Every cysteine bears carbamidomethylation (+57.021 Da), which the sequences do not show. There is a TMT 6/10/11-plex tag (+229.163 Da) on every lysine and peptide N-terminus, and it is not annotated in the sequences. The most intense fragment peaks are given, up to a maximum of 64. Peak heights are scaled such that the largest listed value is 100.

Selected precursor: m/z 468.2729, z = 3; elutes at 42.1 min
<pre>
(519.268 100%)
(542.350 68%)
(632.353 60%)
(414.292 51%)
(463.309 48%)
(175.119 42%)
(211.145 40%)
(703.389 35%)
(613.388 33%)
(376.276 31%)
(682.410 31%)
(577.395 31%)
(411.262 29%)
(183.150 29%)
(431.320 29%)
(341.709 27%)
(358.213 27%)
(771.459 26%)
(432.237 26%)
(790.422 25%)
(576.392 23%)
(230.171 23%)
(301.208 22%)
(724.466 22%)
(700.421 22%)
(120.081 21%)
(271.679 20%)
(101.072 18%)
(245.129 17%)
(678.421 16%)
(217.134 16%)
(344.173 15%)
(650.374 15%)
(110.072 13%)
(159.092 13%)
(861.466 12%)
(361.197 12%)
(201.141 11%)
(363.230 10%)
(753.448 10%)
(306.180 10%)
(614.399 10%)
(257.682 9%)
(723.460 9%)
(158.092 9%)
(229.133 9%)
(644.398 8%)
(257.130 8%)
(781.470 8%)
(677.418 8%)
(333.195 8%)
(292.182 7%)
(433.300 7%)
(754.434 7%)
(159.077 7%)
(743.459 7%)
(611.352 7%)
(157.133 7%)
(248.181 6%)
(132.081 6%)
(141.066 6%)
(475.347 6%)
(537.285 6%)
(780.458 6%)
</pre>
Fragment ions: {"175.119": "y(1) +R", "361.197": "y(2) +W", "432.237": "y(3) +A", "519.268": "y(4) +S", "632.353": "y(5) +L", "703.389": "y(6) +A", "790.422": "y(7) +S", "861.466": "y(8) +A", "301.208": "b(1) +A", "414.292": "b(2) +L", "542.350": "b(3) +Q", "613.388": "b(4) +A", "700.421": "b(5) +S", "771.459": "b(6) +A", "158.092": "y(1)-NH3", "344.173": "y(2)-NH3", "682.410": "b(5)-H2O", "753.448": "b(6)-H2O", "754.434": "b(6)-NH3", "743.459": "a(6)", "141.066": "internal AS-H2O", "159.077": "internal AS", "101.072": "Q immonium", "159.092": "W immonium", "230.171": "cleaved tag"}
Top hit: ALQASALSAWR [high, 99%]
Precursor mass error: +2.7 ppm; Explained intensity: 52%; Protein: Fructose-bisphosphate aldolase C (Aldoc, P09117); Organism: Rattus norvegicus; Neutral mass: 1401.797 Da; Order taken from the database: none

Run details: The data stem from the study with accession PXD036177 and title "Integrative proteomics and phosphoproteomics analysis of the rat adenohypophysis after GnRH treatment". Biological source: Rattus norvegicus. Experimental condition: material: adenohypophysis; multiplexed conditions: negative control and GnRH (gonadorelin) treated. The proteins underwent trypsin digestion. Acquisition details: instrument Q Exactive HF, fragmentation HCD.